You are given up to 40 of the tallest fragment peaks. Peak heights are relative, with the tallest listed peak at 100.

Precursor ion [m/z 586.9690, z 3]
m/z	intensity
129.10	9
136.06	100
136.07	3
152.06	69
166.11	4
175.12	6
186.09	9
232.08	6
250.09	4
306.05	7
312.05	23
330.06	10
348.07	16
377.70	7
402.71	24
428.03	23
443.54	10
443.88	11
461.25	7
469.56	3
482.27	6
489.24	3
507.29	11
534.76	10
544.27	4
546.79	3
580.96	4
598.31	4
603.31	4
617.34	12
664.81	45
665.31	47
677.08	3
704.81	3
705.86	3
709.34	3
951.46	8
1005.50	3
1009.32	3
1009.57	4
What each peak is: 617.34 y5, 377.70 y6^2 +H, 603.31 y11^2, 1005.50 b10, 129.10 y1-H2O, 709.34 y13-H2O^2, 598.31 b12-H2O^2, 580.96 prec-H2O^3
Best hit: [-17.0265]-QIVETHGGTVHAENRK
Assignment confidence: 60%
Other contenders: anything else (prob. 40%)
Neutral mass: 1757.885 Da

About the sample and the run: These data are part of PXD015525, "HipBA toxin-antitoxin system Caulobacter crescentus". The sample was taken from Caulobacter vibrioides NA1000. The sample: strain: NA1000; material: cells; genotype: wild type; time: exponential phase; medium: PYE; extract: SCX fraction, IMAC phosphopeptide enrichment. Protease: trypsin. Instrument: Q Exactive (fragmentation by HCD).